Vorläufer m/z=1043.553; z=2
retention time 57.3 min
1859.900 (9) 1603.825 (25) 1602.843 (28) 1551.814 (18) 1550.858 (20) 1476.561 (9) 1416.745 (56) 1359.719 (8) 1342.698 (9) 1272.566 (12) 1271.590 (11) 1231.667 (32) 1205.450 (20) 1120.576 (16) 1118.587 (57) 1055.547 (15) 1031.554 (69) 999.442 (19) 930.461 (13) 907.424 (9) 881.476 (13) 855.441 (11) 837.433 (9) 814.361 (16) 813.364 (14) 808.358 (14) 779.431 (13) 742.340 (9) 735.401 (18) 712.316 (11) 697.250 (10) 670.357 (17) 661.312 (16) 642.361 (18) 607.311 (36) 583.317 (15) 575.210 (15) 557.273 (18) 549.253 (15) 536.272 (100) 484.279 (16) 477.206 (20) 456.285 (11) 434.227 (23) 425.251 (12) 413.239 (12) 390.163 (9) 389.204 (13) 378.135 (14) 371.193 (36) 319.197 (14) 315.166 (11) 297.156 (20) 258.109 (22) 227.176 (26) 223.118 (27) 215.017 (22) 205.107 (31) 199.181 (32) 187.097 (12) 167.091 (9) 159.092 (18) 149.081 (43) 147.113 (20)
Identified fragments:
147.113	y1 +K
536.272	y4 +PYE
607.311	y5 +A
735.401	y6 +K
1031.554	y9 +PAQ
1118.587	y10 +S
1231.667	y11 +L
1359.719	y12 +Q
1416.745	y13 +G
1602.843	y14 +W
837.433	y15++ +A
1859.900	y17 +GE
930.461	y17++
227.176	b2 +LI
413.239	b4 +GE
484.279	b5 +A
670.357	b6 +W
855.441	b8 +GQ
1055.547	b10 +LS
1550.858	b15
1342.698	y12-NH3
199.181	a2
456.285	a5
642.361	a6
258.109	int(GEA)
297.156	int(PAQ)
371.193	int(IGEA)
390.163	int(PYE)
425.251	int(PAQK)
159.092	imm. W
Best match: LIGEAWGQLSPAQKAPYEK
Conf.: high, 99%
Not ruled out: none
Modified residues: none
Chemical formula: C96H148N24O28
Calculated mass: 2085.0895 Da
Intensity explained: 58%
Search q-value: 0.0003
Protein: High mobility group protein B2 (PF3D7_0817900, Q8IB14)
Protein positions: 59-77
Observed mass: 2085.091 Da
Order taken from the database: G3-E4, P11-Q13, P16-E18

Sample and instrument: The sample derives from Plasmodium falciparum 3D7. The sample: strain: 3D7. The protease here was trypsin. Fragment spectra were generated by HCD and measured on Q Exactive HF-X.